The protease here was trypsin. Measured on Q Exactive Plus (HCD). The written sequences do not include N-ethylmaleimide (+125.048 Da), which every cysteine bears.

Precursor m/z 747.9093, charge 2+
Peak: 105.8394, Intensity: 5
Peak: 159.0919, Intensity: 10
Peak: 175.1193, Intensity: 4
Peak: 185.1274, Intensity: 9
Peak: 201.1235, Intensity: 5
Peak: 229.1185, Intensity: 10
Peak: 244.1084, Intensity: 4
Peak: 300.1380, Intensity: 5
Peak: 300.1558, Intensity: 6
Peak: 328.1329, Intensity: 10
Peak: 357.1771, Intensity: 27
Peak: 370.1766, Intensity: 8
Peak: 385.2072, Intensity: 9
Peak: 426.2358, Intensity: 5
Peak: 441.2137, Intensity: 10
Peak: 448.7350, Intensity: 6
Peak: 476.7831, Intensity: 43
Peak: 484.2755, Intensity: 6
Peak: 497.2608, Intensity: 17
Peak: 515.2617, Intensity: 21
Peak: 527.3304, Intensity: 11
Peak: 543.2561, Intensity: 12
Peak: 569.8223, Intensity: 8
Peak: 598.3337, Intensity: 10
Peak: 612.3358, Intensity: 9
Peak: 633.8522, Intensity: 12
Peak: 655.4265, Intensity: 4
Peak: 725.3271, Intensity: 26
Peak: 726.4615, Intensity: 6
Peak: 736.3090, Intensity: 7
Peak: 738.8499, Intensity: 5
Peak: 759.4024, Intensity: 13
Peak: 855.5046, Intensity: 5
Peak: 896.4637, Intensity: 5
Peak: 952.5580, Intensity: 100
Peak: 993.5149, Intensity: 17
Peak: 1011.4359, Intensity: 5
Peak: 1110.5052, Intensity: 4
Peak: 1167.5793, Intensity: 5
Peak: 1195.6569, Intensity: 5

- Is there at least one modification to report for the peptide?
  None to report.

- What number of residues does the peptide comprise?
  A total of 14 residues.

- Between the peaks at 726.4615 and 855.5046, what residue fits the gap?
  Gap: 129.0431 | Match: glutamate (E) | Residue mass: 129.0426

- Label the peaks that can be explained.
  y1 (175.1193), y5 (527.3304), y6 (655.4265), y7 (726.4615), y8 (855.5046), y9 (952.5580), y9 2+ (476.7831), y10 2+ (569.8223), y11 (1195.6569), y11 2+ (598.3337), y12 2+ (633.8522), b2 (229.1185), b3 (300.1558), b4 (357.1771), b5 (543.2561), a2 (201.1235), a5 (515.2617), internal LA (185.1274), internal GW (244.1084), internal PEAK (426.2358), imm. W (159.0919)

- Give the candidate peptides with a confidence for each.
  DLAGWPEAKPAAIR
Reliability: 0.99

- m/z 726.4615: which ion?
  Assignment for m/z 726.4615: y7, i.e. the last 7 residues (AKPAAIR), charge 1+.